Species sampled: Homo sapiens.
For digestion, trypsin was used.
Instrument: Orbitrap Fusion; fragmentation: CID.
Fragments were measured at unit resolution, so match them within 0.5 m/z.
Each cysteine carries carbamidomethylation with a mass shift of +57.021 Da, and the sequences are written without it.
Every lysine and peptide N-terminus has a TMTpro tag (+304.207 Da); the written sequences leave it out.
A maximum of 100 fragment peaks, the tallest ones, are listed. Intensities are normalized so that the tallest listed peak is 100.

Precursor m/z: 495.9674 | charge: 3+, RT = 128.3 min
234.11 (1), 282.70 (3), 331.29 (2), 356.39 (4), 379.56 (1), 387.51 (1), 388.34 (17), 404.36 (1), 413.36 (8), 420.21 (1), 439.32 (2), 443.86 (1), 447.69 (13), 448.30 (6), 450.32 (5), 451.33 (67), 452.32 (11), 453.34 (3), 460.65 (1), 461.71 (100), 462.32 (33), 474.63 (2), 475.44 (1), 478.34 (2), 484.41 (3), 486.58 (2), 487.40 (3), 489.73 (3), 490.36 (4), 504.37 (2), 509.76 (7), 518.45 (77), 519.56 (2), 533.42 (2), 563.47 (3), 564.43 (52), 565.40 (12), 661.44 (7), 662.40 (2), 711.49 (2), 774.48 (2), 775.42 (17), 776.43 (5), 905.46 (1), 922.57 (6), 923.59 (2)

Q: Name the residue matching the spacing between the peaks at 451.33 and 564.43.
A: That is a gap of 113.10, so it matches leucine or isoleucine (L/I) (residue mass 113.08).

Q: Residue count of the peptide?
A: 7 residues.

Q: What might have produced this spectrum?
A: DLQNFLK
Match confidence: 0.99

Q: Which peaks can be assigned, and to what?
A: 451.33 y1; 564.43 y2; 282.70 y2^2; 711.49 y3; 356.39 y3^2; 413.36 y4^2; 661.44 b3; 775.42 b4; 388.34 b4^2; 922.57 b5; 461.71 b5^2; 518.45 b6^2; 452.32 y1+i; 565.40 y2+i; 662.40 b3+i; 776.43 b4+i; 923.59 b5+i